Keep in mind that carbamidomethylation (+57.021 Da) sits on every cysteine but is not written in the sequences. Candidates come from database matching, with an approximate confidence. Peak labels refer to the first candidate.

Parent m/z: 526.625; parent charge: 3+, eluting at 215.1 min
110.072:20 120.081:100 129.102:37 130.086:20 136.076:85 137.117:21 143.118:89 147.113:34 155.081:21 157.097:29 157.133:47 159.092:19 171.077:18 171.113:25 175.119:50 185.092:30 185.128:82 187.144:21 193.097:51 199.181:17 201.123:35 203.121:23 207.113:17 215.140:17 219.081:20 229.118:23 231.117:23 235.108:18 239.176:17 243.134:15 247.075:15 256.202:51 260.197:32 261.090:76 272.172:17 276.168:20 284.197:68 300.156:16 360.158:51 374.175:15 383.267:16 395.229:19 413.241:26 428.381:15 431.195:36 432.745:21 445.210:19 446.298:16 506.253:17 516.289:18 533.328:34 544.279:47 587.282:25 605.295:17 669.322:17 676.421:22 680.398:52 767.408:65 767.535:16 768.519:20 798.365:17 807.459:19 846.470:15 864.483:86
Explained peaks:
m/z 147.113: y1+
m/z 260.197: y2+
m/z 446.298: y4+
m/z 533.328: y5+
m/z 680.398: y6+
m/z 864.483: y8+
m/z 432.745: y8++
m/z 185.128: b2+
m/z 284.197: b3+
m/z 544.279: b5+
m/z 129.102: y1-H2O+
m/z 130.086: y1-NH3+
m/z 215.140: y4-NH3++
m/z 846.470: y8-H2O+
m/z 157.133: a2+
m/z 256.202: a3+
m/z 516.289: a5+
m/z 300.156: EVA internal
m/z 360.158: VME internal
m/z 431.195: AVME internal
m/z 605.295: PSFSSV internal
m/z 120.081: F immonium
Potential peptides: {"LAVMEVAPSFSSVLK": "99%"}
PTMs: none
Formula: C72H120N16O21S
Cleavages seen: 9 of 14
From protein: Myosin light chain kinase, smooth muscle (MYLK, Q15746)
Location: 507-521
Organism: Homo sapiens

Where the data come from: Source species: Homo sapiens. The sample: material: eutopic endometrial stromal cells; clinical group: control (no endometriosis); method: SILAC spike-in standard, Q Exactive LC-MS/MS. Digestion: trypsin. Method used for fragmentation: HCD.